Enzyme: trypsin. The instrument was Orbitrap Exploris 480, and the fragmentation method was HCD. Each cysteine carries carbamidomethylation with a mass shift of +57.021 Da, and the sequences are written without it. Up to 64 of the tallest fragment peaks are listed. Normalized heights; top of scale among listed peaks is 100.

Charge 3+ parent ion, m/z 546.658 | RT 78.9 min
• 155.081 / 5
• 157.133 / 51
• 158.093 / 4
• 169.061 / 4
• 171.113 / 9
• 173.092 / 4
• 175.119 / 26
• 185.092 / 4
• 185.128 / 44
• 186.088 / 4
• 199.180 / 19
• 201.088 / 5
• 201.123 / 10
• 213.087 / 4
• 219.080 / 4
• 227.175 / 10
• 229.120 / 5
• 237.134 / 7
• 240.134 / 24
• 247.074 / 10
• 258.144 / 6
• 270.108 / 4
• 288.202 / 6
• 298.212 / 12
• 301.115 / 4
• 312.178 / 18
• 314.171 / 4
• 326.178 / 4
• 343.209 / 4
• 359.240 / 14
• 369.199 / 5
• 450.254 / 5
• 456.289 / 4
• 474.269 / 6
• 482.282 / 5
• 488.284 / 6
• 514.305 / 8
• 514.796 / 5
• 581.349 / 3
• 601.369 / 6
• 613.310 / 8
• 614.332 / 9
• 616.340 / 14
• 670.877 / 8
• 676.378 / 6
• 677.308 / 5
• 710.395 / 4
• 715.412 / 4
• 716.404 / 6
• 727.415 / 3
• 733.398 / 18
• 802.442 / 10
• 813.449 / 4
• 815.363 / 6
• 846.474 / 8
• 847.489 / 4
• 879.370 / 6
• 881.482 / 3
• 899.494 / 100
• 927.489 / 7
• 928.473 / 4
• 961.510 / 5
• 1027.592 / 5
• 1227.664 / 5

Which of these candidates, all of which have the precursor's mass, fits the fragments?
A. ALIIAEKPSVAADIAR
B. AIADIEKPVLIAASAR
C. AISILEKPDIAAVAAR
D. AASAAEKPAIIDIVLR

Result: A, ALIIAEKPSVAADIAR. The b and y ion matches total 16 for A, 4 for B, 3 for C and 2 for D.

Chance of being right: 99%
Peak assignments: {"175.119": "y_1 +R", "359.240": "y_3 +IA", "474.269": "y_4 +D", "616.340": "y_6 +AA", "715.412": "y_7 +V", "802.442": "y_8 +S", "899.494": "y_9 +P", "450.254": "y_9²⁺", "1027.592": "y_10 +K", "514.305": "y_10²⁺", "1227.664": "y_12 +AE", "614.332": "y_12²⁺", "670.877": "y_13²⁺ +I", "727.415": "y_14²⁺ +I", "185.128": "b_2 +AL", "298.212": "b_3 +I", "158.093": "y_1-NH3", "229.120": "y_4-NH3²⁺", "881.482": "y_9-H2O", "157.133": "a_2", "171.113": "internal-VA", "173.092": "internal-AE-CO", "185.092": "internal-PS", "199.180": "internal-LI-CO", "201.088": "internal-AE", "227.175": "internal-LI", "240.134": "internal-EK-H2O", "258.144": "internal-EK", "314.171": "internal-IAE"}
Another precursor seems to contribute: LEDRDWIEVIGHR (3+), giving y_2 312.178, y_3 369.199, y_4 482.282, y_5 581.349, y_6 710.395, b_6 815.363